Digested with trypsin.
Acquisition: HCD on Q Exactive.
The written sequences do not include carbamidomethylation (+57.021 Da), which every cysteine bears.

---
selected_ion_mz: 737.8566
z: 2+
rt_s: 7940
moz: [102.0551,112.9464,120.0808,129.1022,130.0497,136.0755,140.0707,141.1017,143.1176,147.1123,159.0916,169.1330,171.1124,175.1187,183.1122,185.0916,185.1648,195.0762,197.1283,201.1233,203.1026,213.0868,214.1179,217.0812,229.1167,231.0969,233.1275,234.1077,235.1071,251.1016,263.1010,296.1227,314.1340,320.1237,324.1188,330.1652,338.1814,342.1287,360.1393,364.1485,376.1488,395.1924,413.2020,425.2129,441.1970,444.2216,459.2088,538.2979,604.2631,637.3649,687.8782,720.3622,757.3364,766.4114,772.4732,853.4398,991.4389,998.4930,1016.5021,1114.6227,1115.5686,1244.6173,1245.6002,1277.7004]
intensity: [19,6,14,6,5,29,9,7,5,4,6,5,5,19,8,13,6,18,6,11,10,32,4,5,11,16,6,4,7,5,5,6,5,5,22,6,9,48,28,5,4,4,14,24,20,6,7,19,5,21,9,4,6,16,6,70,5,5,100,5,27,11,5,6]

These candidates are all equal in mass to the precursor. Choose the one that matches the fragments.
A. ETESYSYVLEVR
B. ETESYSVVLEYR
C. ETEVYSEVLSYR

C, peptide ETEVYSEVLSYR. Series b and y, matched ions: 5 for A, 6 for B and 13 for C.

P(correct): 0.98
Assigned peaks: a1 (102.0551); imm. Y (136.0755); y1 (175.1187); internal LS-H2O (183.1122); internal LS (201.1233); a2 (203.1026); b2-H2O (213.0868); internal SE (217.0812); internal EV (229.1167); b2 (231.0969); internal YS (251.1016); internal TEV (330.1652); y2 (338.1814); b3-H2O (342.1287); b3 (360.1393); y3 (425.2129); b4-H2O (441.1970); b4 (459.2088); y4 (538.2979); b5-H2O (604.2631); y5 (637.3649); y6 (766.4114); y7 (853.4398); y8-H2O (998.4930); y8 (1016.5021); y9 (1115.5686); y10 (1244.6173)